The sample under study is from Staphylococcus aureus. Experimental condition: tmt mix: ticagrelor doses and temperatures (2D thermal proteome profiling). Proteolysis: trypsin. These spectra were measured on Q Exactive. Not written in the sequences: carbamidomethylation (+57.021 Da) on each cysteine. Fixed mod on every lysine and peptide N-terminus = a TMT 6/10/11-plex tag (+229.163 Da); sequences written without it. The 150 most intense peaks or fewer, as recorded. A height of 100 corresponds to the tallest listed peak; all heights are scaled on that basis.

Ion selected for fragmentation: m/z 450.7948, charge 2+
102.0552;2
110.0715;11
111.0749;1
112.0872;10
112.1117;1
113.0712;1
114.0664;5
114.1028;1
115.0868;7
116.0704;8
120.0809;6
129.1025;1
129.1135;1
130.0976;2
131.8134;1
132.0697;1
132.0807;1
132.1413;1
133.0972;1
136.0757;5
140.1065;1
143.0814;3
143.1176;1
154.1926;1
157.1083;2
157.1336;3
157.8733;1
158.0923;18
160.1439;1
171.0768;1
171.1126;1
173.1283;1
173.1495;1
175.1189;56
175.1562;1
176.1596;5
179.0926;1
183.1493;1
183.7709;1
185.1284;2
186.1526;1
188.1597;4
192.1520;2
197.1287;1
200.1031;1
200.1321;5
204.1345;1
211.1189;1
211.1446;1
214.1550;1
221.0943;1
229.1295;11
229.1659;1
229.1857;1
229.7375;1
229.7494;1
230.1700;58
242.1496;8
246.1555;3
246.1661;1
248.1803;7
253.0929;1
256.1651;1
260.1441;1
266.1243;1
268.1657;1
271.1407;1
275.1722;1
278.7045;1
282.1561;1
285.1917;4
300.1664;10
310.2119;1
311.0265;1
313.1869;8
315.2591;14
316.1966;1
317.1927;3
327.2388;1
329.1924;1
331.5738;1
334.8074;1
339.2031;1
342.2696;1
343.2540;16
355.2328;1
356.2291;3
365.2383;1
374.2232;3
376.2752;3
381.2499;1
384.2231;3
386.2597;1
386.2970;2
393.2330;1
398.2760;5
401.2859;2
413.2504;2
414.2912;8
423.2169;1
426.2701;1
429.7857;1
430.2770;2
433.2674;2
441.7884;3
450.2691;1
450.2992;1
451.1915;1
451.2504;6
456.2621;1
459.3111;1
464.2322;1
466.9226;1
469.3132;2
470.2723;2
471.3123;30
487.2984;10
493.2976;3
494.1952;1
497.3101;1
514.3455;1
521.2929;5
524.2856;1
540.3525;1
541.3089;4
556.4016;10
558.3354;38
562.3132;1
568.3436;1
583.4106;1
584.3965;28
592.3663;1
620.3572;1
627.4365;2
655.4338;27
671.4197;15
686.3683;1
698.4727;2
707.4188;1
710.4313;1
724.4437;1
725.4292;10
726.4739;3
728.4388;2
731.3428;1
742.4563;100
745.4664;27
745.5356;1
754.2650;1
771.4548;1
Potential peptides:
1. IAGIAAR | near certain
Modified residues: only the fixed ones
Chemical formula: C37[13C]4H74N11[15N]O10
Calculated mass: 899.5755 Da
Mass error: -0.5 ppm
Matched intensity: 55%
Precursor neutral mass: 899.575 Da
Order taken from the database: none
Marked peaks: 175.12 [y1 +R] | 246.16 [y2 +A] | 317.19 [y3 +A] | 430.28 [y4 +I] | 487.30 [y5 +G] | 558.34 [y6 +A] | 343.25 [b1 +I] | 414.29 [b2 +A] | 471.31 [b3 +G] | 584.40 [b4 +I] | 655.43 [b5 +A] | 726.47 [b6 +A] | 157.11 [y1-H2O] | 158.09 [y1-NH3] | 229.13 [y2-NH3] | 300.17 [y3-NH3] | 413.25 [y4-NH3] | 470.27 [y5-NH3] | 541.31 [y6-NH3] | 315.26 [a1] | 386.30 [a2] | 556.40 [a4] | 627.44 [a5] | 698.47 [a6] | 441.79 [p-H2O(2+)] | 115.09 [internal AA-CO] | 143.08 [internal AA] | 143.12 [internal GI-CO] | 157.13 [internal IA-CO] | 171.11 [internal GI] | 185.13 [internal IA] | 242.15 [internal AGI] | 256.17 [internal IAA] | 313.19 [internal AGIA] | 112.09 [imm(R-NH3)] | 129.11 [imm(R)] | 230.17 [whole tag]